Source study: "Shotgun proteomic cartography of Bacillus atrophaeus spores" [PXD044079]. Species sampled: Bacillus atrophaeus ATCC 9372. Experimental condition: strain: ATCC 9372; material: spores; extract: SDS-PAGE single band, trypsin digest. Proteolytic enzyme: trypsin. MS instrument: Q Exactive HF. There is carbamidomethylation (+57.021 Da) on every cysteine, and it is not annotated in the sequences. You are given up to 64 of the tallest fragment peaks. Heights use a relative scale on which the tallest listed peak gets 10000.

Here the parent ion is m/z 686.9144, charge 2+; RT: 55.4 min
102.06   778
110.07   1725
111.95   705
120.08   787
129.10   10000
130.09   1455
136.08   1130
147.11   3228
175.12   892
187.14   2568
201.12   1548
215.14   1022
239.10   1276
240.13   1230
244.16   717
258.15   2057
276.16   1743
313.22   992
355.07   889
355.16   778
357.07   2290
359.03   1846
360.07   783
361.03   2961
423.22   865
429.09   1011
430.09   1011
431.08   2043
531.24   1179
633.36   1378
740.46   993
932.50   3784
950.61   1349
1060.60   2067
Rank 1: KAIKGELPLFEK - very strong, 99%
Modified residues: none
Protein match: FAD dependent acyl-CoA dehydrogenase (BATR1942_14330, A0ABN3ZFG1)
Protein's organism: Bacillus atrophaeus
Stretches of unproven order: K1-I3, G5-L7, P8-L9
Labelled peaks: 147.11 y1, 276.16 y2, 423.22 y3, 633.36 y5, 932.50 y8, 1060.60 y9, 313.22 b3, 740.46 b7, 950.61 b9, 129.10 y1-18, 130.09 y1-17, 258.15 y2-18, 102.06 Imm-E, 120.08 Imm-F